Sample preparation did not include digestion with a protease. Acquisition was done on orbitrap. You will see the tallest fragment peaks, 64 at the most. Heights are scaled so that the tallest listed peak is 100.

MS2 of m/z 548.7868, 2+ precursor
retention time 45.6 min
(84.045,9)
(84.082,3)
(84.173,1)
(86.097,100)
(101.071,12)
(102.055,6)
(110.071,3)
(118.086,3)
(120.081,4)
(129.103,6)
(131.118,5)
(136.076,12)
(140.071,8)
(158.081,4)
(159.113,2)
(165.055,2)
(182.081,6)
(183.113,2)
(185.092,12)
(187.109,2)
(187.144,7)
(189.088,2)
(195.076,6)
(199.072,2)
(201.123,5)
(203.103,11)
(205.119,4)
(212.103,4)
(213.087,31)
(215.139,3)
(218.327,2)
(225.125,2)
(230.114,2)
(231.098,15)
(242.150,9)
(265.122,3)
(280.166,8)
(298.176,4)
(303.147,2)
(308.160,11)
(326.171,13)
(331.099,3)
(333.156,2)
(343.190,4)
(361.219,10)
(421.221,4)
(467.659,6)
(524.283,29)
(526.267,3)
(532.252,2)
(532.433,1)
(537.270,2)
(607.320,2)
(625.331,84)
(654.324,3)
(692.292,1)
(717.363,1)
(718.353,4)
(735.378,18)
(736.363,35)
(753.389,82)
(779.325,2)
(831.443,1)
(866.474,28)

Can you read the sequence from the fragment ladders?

The 2+ precursor at m/z 548.7868 corresponds to a neutral mass of 1095.559 Da.

y series, C-terminal end first, starting from the mass of water plus a proton (19.018):
y1 118.086: +99.068 = V
y2 205.119: +87.033 = S
y3 361.219: +156.100 = R
y4 524.283: +163.064 = Y
y5 625.331: +101.048 = T
y6 753.389: +128.058 = Q
y7 866.474: +113.085 = L/I
End of the y ladder to MH+: 230.09 = a mass that would fit E + T, or M + V

Together the steps give {230.09}LQTYRSV, with each open stretch written as its mass. Read L as L or I.

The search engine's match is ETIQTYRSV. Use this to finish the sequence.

The gap of 230.09 is ET, calculated 230.090.
Its calculated mass is 1095.556 Da, and the precursor gives 1095.559.

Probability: 0.99
Fragment annotation: 84.045 = E-H2O immonium | 86.097 = L/I immonium | 101.071 = Q immonium | 102.055 = a1 | 118.086 = y1 | 136.076 = Y immonium | 187.109 = y2-H2O | 187.144 = internal TI-CO | 203.103 = a2 | 205.119 = y2 | 212.103 = internal QT-H2O | 213.087 = b2-H2O | 215.139 = internal TI | 230.114 = internal QT | 231.098 = b2 | 242.150 = internal IQ | 326.171 = b3-H2O | 361.219 = y3 | 421.221 = internal TYR | 524.283 = y4 | 607.320 = y5-H2O | 625.331 = y5 | 735.378 = y6-H2O | 753.389 = y6 | 866.474 = y7